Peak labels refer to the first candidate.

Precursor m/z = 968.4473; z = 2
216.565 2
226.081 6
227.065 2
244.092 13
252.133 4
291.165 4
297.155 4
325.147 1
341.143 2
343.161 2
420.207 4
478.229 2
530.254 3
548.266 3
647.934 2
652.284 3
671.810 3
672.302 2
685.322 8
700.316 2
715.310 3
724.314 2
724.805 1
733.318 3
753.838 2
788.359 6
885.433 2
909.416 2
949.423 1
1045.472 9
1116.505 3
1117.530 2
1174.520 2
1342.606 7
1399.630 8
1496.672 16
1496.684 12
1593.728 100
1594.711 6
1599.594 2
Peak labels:
- 291.165: y_3 +GSK
- 420.207: y_4 +E
- 548.266: y_5 +Q
- 685.322: y_6 +H
- 885.433: y_8 +SI
- 1045.472: y_9 +C(+57.02)
- 1116.505: y_10 +A
- 1342.606: y_12 +PE
- 671.810: y_12(2+)
- 1399.630: y_13 +G
- 700.316: y_13(2+)
- 1496.684: y_14 +P
- 1593.728: y_15 +P
- 244.092: b_2 +EN
- 343.161: b_3 +V
- 530.254: y_5-18
- 788.359: y_15-18(2+)
- 226.081: b_2-18
- 227.065: b_2-17
- 325.147: b_3-18
- 252.133: PPG internal
- 478.229: PPGPE internal
Peptide: ENVPPGPEAC(+57.02)SIHQEGSK 99%
PTMs: carbamidomethylation on C10; Elemental formula: C80H126N24O30S; Calculated monoisotopic mass: 1934.8792 Da; Share of listed intensity explained: 78%; From protein: LIM domain and actin-binding protein 1 (Lima1, F1LR10); Protein positions: 305-322; Protein's organism: Rattus norvegicus; Precursor neutral mass: 1934.880 Da; Order taken from the database: E1-N2, P7-E8, S11-I12, G16-K18

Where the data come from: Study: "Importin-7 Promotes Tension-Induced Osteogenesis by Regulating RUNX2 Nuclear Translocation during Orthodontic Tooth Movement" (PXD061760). The biological source of the sample is Rattus norvegicus. Enzyme used for proteolysis: trypsin. Instrument of acquisition: Q Exactive. Processing: isotope clusters collapsed and converted to charge 1; other peaks left as measured.